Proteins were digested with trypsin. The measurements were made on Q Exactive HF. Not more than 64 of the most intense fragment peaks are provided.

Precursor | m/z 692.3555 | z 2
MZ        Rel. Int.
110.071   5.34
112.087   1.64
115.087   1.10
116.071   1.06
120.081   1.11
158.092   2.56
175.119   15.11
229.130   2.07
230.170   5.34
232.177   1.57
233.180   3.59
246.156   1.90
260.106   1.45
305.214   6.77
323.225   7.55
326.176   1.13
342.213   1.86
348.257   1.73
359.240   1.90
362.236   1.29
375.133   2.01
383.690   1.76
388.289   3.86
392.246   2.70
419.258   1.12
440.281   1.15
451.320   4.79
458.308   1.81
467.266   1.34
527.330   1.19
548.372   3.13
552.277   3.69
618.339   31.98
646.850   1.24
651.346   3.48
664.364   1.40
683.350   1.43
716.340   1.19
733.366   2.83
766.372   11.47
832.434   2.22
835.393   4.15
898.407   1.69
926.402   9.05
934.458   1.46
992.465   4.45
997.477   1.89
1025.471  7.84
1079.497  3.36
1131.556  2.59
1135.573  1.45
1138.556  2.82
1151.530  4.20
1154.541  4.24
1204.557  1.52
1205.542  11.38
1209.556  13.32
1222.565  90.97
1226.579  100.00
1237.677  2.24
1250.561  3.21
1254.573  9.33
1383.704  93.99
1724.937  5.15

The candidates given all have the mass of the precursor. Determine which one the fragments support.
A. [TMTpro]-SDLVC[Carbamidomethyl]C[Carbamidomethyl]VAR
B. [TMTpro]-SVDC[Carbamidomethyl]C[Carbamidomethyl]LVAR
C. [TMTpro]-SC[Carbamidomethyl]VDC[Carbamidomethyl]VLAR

Candidate C: [TMTpro]-SC[Carbamidomethyl]VDC[Carbamidomethyl]VLAR.

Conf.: 99%
Ions assigned:
| m/z | ion |
|---|---|
| 175.119 | y1 |
| 246.156 | y2 |
| 359.240 | y3 |
| 458.308 | y4 |
| 618.339 | y5 |
| 733.366 | y6 |
| 832.434 | y7 |
| 992.465 | y8 |
| 392.246 | b1 |
| 552.277 | b2 |
| 651.346 | b3 |
| 766.372 | b4 |
| 926.402 | b5 |
| 1025.471 | b6 |
| 1138.556 | b7 |
| 158.092 | y1-NH3 |
| 229.130 | y2-NH3 |
| 342.213 | y3-NH3 |
| 716.340 | y6-NH3 |
| 898.407 | a5 |
| 997.477 | a6 |
| 683.350 | parent-H2O++ |
| 1383.704 | parent |
| 375.133 | internal C[Carbamidomethyl]VD |
| 112.087 | imm. R-NH3 |
| 305.214 | cleaved tag |